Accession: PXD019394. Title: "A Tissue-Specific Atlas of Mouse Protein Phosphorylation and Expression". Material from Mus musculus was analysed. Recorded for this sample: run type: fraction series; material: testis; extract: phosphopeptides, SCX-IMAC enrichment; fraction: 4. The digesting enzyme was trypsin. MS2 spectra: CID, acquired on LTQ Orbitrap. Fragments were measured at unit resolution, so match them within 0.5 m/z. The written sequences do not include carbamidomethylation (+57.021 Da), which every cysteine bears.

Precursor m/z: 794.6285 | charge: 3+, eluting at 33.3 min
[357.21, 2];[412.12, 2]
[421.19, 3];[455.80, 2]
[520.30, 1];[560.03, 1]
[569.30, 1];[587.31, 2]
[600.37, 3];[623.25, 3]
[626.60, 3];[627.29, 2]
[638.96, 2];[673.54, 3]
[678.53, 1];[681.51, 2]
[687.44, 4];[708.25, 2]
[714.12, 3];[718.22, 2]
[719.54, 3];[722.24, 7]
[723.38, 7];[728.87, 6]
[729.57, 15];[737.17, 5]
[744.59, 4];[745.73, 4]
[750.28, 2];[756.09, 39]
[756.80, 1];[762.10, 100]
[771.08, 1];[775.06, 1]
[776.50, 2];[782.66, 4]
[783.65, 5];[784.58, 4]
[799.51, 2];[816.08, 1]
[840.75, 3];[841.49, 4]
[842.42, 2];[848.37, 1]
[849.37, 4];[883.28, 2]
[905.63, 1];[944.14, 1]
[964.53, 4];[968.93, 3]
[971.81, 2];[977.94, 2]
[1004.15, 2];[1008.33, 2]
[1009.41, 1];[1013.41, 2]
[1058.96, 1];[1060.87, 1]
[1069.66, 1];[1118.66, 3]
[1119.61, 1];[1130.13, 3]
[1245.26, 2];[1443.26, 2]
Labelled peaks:
mz,ion
600.37,y6
687.44,y7 +S
841.49,y9 +PG
421.19,y9^2+
849.37,y16^2+
623.25,b11^2+
1118.66,b21^2+
455.80,y10-H3PO4^2+
722.24,b13-H3PO4^2+
968.93,b18-H2O^2+
964.53,b19-H3PO4^2+
762.10,parent-H3PO4^3+
842.42,y9 iso1
First choice: SGS[Phospho]EDEMKDADES[Phospho]PGSGDAPLK
Match confidence: likely
Also possible: S[Phospho]GSEDEMKDADES[Phospho]PGSGDAPLK, long shot
Source protein: Calmegin (Clgn, P52194)
Residues: 580-601
Species: Mus musculus